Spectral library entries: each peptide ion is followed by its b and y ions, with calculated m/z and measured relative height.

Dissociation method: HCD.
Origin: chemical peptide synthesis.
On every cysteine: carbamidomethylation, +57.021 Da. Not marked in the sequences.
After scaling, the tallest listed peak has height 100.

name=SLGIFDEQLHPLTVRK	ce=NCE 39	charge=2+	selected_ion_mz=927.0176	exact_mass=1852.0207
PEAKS
147.113:39.6 y1
201.123:54.8 b2
258.145:100.0 b3
303.214:12.7 y2
616.414:12.4 y5
713.467:97.6 y6
850.526:39.6 y7
890.425:12.6 b8
963.610:14.0 y8
1091.668:15.4 y9
1220.711:16.1 y10
1335.738:16.7 y11
1482.806:19.1 y12

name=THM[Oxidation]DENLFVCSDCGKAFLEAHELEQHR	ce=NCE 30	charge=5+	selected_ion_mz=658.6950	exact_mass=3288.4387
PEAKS
175.119:12.6 y1
239.114:4.1 b2
372.634:3.3 b6++
386.149:2.3 b3
429.177:9.5 b7++
440.236:3.4 y3
474.736:15.2 y7++
501.176:3.7 b4
510.254:12.0 y8++
569.279:2.9 y4
574.776:2.0 y9++
608.965:6.1 y15+++
630.219:3.9 b5
631.318:3.6 y10++
647.307:7.1 y16+++
676.318:23.3 y17+++
682.363:14.0 y5
704.852:3.2 y11++
729.662:100.0 y18+++
740.371:10.3 y12++
744.262:41.0 b6
762.685:53.7 y19+++
811.406:16.4 y6
811.707:17.8 y20+++
832.929:10.4 y14++
849.402:2.7 y21+++
857.346:39.5 b7
912.944:10.8 y15++
948.465:10.9 y7
970.458:9.5 y16++
1004.414:7.8 b8
1013.974:16.5 y17++
1019.502:7.2 y8
1093.989:11.2 y18++

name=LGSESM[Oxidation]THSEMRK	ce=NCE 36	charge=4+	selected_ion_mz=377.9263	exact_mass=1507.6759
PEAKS
147.113:13.0 y1
171.113:12.8 b2
217.631:3.7 y3++
303.214:3.5 y2
394.198:42.0 y6++
434.254:38.0 y3
444.721:14.3 y7++
561.755:11.1 y9++
563.297:20.7 y4
650.329:100.0 y5
787.388:37.2 y6
888.436:29.9 y7

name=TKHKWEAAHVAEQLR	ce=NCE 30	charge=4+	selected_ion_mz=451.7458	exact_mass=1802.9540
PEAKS
175.119:21.7 y1
184.108:0.9 b3++
208.634:0.9 y3++
230.150:12.1 b2
248.156:5.9 b4++
273.156:1.6 y4++
288.203:6.7 y2
308.674:1.8 y5++
332.186:1.0 y9+++
341.195:3.6 b5++
358.208:3.8 y6++
363.858:17.4 b9+++
367.209:3.9 b3
375.200:1.1 y10+++
396.881:6.1 b10+++
405.716:2.4 b6++
416.262:19.8 y3
420.560:5.4 b11+++
426.738:12.3 y7++
437.226:4.0 y11+++
441.235:3.6 b7++
462.257:5.6 y8++
463.574:3.5 b12+++
476.754:10.4 b8++
479.925:5.5 y12+++
495.304:3.9 b4
497.775:9.6 y9++
506.260:2.0 b13+++
525.611:66.8 y13+++
545.283:100.0 b9++
562.296:13.9 y10++
568.309:5.0 y14+++
594.817:4.2 b10++
616.341:79.0 y5
630.336:2.2 b11++
655.336:15.9 y11++
694.857:1.6 b12++
715.410:17.6 y6
719.383:5.9 y12++
852.469:2.2 y7
952.500:2.9 b8
994.543:1.3 y9

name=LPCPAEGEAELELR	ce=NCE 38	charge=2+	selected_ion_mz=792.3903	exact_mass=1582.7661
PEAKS
175.119:15.9 y1
211.144:15.8 b2
288.203:25.8 y2
371.175:22.5 b3
417.246:3.8 y3
468.228:0.9 b4
530.330:15.3 y4
539.265:0.5 b5
607.307:8.3 y11++
659.372:6.1 y5
687.322:4.7 y12++
730.409:21.8 y6
735.848:0.8 y13++
859.452:5.5 y7
916.473:46.5 y8
1045.516:25.7 y9
1054.451:0.5 b10
1116.553:23.7 y10
1213.606:100.0 y11
1373.637:19.6 y12
1470.689:2.1 y13

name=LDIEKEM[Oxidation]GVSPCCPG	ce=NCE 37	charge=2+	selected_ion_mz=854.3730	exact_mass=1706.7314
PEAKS
173.092:100.0 y2
229.118:12.4 b2
333.123:46.4 y3
342.202:7.1 b3
471.245:9.8 b4
493.153:2.9 y4
559.774:0.5 b10++
590.206:17.8 y5
599.340:4.5 b5
608.300:3.1 b11++
677.238:8.2 y6
728.383:11.9 b6
875.418:4.7 b7
932.439:2.8 b8
1031.508:6.8 b9
1118.540:7.3 b10

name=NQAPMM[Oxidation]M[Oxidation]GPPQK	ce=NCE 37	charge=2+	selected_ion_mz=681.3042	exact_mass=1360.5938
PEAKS
147.113:11.1 y1
243.109:100.0 b2
314.146:44.4 b3
372.224:11.1 y3
469.277:46.9 y4
476.208:3.9 y8++
524.735:13.5 y9++
526.298:25.8 y5
673.334:8.5 y6
820.369:5.8 y7
1048.462:21.8 y9
1119.500:5.8 y10

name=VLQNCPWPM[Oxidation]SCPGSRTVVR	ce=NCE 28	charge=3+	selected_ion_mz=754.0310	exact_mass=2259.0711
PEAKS
175.119:3.6 y1
213.160:7.6 b2
341.218:9.2 b3
436.259:1.4 y8++
455.261:4.8 b4
559.790:1.7 y10++
615.292:8.6 b5
633.308:3.3 y11++
681.834:35.3 y12++
774.874:7.5 y13++
823.401:100.0 y14++
903.416:23.9 y15++
960.437:39.3 y16++
1024.467:19.6 y17++
1081.009:1.3 y18++